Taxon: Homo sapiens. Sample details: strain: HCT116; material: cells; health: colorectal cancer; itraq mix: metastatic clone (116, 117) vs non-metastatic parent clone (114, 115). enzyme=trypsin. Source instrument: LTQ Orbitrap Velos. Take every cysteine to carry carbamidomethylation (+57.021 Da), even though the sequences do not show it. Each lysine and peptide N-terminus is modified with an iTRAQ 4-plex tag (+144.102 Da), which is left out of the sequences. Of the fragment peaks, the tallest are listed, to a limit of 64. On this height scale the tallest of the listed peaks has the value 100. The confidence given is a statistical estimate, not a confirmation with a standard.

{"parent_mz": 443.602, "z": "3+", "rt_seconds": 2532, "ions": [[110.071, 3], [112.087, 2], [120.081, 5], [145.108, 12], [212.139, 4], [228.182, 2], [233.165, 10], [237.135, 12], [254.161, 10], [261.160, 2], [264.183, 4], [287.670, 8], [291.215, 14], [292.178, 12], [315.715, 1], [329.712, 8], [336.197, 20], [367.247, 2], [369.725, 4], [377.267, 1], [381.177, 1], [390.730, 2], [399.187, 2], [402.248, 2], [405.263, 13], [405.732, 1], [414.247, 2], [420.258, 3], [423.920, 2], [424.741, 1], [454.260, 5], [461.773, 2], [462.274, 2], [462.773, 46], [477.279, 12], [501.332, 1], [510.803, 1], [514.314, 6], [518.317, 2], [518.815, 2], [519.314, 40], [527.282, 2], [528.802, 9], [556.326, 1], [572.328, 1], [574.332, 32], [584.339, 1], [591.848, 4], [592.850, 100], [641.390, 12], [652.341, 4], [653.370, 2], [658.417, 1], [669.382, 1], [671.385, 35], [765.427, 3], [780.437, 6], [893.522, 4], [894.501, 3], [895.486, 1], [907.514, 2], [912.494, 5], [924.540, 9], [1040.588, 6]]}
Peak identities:
R-17 immonium	112.087
F immonium	120.081
whole tag	145.108
internal PR	254.161
a1	264.183
y4^2	287.670
y1	291.215
b1	292.178
b4^2	329.712
y5^2	336.197
internal LPR	367.247
b5-17^2	369.725
a2	377.267
internal PPGE	381.177
y2-18	402.248
b2	405.263
y6-17^2	405.732
y6^2	414.247
y2	420.258
y7-17^2	454.260
y7^2	462.773
y3	477.279
y8-17^2	510.803
y8^2	519.314
y4-18	556.326
y4	574.332
b4-17	641.390
y5-18	653.370
b4	658.417
y5	671.385
y7-17	907.514
y7	924.540
Best match: FLPRPPGEK (very strong, 99%)
Modified residues: only the fixed ones; Formula: C57[13C]6H101N15[15N]2O14; Monoisotopic mass: 1327.7856 Da; Matched intensity: 61%; Backbone bonds with an ion: 8 of 8; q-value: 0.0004; Protein: H/ACA ribonucleoprotein complex subunit 1 (GAR1, Q9NY12); Position in protein: 157-165; Organism: Homo sapiens; Precursor neutral mass: 1327.784 Da